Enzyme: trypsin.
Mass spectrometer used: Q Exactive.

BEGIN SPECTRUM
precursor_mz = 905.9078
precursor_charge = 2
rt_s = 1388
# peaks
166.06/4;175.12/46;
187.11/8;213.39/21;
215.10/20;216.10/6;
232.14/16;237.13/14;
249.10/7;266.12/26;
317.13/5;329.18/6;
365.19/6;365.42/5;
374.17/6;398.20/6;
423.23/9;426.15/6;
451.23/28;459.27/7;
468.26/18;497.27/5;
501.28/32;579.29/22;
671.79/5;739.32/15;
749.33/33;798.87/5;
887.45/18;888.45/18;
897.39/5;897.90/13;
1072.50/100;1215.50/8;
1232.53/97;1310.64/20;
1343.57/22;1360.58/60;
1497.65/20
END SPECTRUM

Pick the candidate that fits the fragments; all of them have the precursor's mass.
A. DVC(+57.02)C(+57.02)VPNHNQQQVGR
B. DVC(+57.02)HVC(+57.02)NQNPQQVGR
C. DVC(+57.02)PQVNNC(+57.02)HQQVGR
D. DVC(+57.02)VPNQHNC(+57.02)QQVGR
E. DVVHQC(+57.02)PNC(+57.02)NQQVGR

Answer: E

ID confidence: confident
Labelled peaks: 175.12 y1; 232.14 y2; 459.27 y4; 1072.50 y9; 1232.53 y10; 1360.58 y11; 1497.65 y12; 749.33 y12 2+; 798.87 y13 2+; 215.10 b2; 451.23 b4; 579.29 b5; 739.32 b6; 1215.50 y10-NH3; 1343.57 y11-NH3; 187.11 a2; 423.23 a4; 897.39 parent-NH3 2+; 237.13 internal-VH; 266.12 internal-HQ; 365.19 internal-VHQ; 426.15 internal-HQC(+57.02)